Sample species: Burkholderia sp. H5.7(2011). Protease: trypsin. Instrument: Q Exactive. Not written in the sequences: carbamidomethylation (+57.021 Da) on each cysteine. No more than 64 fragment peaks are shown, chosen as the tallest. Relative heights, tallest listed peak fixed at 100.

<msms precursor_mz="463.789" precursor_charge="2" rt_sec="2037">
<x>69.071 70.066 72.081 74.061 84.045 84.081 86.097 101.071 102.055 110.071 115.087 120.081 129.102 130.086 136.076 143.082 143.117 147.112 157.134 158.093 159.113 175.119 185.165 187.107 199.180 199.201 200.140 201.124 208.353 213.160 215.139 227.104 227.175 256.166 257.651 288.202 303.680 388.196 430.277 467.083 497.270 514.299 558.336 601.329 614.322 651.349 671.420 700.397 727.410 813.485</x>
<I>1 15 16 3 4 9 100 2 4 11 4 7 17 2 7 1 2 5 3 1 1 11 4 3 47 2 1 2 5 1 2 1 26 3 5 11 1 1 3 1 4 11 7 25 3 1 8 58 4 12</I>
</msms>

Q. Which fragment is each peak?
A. 70.066 is Imm-P, 72.081 is Imm-V, 84.045 is Imm-E-H2O, 86.097 is Imm-L/I, 102.055 is Imm-E, 158.093 is y1-NH3, 159.113 is int VS-CO, 175.119 is y1, 185.165 is int LV-CO, 187.107 is int VS, 199.180 is a2, 213.160 is int LV, 227.104 is int PE, 227.175 is b2, 257.651 is y4^2, 288.202 is y2, 497.270 is y4-NH3, 514.299 is y4, 601.329 is y5, 700.397 is y6, 813.485 is y7

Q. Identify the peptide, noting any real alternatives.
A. ILVSPELR [0.99]

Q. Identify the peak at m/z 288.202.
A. Identity of m/z 288.202: y2 - the last 2 residues (LR), charge 1+.

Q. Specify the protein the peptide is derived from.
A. Transcriptional regulator MraZ (mraZ, A0A081V0C2, Burkholderia cepacia), residues 88 to 95; it is shared, with other genes numbering 1.

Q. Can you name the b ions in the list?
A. b2.